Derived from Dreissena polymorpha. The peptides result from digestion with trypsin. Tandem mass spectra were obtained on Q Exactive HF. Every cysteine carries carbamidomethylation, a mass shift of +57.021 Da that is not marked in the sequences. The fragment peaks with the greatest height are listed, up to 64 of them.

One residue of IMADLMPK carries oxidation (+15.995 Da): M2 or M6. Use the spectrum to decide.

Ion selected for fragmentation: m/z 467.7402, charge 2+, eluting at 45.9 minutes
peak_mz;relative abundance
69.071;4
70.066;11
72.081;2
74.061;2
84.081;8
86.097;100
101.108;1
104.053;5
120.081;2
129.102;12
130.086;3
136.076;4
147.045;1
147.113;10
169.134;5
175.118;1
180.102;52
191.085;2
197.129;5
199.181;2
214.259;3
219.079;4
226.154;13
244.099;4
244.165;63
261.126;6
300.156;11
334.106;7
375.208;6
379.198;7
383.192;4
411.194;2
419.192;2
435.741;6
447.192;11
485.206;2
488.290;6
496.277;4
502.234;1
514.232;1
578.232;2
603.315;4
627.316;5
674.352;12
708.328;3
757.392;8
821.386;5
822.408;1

M2 is the modified position, so the peptide reads IM(ox)ADLMPK. The fragment evidence, b2 at 261.126, b4 at 447.192 and y6 at 674.352, agrees with M2 but not with M6.

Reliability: confident, 99%
Labelled peaks: imm(P) (70.07), imm(K-NH3) (84.08), imm(L/I) (86.10), imm(K) (101.11), imm(M) (104.05), y1-H2O (129.10), y1-NH3 (130.09), y1 (147.11), int(M(ox)A-CO) (191.09), b2-CH4SO (197.13), int(M(ox)A) (219.08), y2-H2O (226.15), y2 (244.17), b2 (261.13), int(ADL) (300.16), int(M(ox)AD) (334.11), y3 (375.21), y7-CH4SO(2+) (379.20), b4-CH4SO (383.19), y7(2+) (411.19), a4 (419.19), prec-CH4SO(2+) (435.74), b4 (447.19), y4 (488.29), b5-CH4SO (496.28), y5 (603.32), b6-CH4SO (627.32), y6 (674.35), y7-CH4SO (757.39), y7 (821.39)